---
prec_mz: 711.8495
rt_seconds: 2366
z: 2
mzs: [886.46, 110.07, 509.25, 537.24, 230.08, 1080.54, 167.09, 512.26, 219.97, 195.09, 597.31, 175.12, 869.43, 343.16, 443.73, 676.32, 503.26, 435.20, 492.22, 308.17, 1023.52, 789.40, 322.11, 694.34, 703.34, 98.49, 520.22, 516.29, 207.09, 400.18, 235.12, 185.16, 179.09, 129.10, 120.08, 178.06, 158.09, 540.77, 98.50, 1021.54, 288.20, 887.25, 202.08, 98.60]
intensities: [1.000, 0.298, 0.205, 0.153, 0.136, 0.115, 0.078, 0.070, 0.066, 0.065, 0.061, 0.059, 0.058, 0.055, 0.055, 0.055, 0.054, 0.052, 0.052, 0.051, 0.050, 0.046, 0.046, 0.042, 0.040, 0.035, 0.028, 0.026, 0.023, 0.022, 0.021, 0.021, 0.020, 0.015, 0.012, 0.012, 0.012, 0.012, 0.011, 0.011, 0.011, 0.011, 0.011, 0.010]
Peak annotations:
175.12 y1 +R
288.20 y2 +L
516.29 y4 +NN
676.32 y5 +C[+57.0215]
789.40 y6 +L
886.46 y7 +P
443.73 y7^2+
1023.52 y8 +H
512.26 y8^2+
1080.54 y9 +G
540.77 y9^2+
597.31 y10^2+ +L
230.08 b2 +ND
343.16 b3 +L
400.18 b4 +G
537.24 b5 +H
158.09 y1-NH3
869.43 y7-NH3
520.22 b5-NH3
202.08 a2
509.25 a5
703.34 precursor-NH3^2+
167.09 int GH-CO
195.09 int GH
235.12 int HP
308.17 int LGH
110.07 H immonium
Peptide: NDLGHPLC[+57.0215]NNLR [99%]
PTMs: carbamidomethylation on C8; Chemical formula: C58H95N21O19S; Precursor error: +0.7 ppm; Share of listed intensity explained: 85%; Cleavages seen: 9 of 11; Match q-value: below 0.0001

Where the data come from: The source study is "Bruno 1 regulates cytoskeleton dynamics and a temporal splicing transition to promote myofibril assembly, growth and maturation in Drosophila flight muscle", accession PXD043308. In terms of species, the sample is from Drosophila melanogaster. Experimental condition: material: flight muscle. enzyme=trypsin. Precursors were fragmented using HCD; instrument: Q Exactive HF.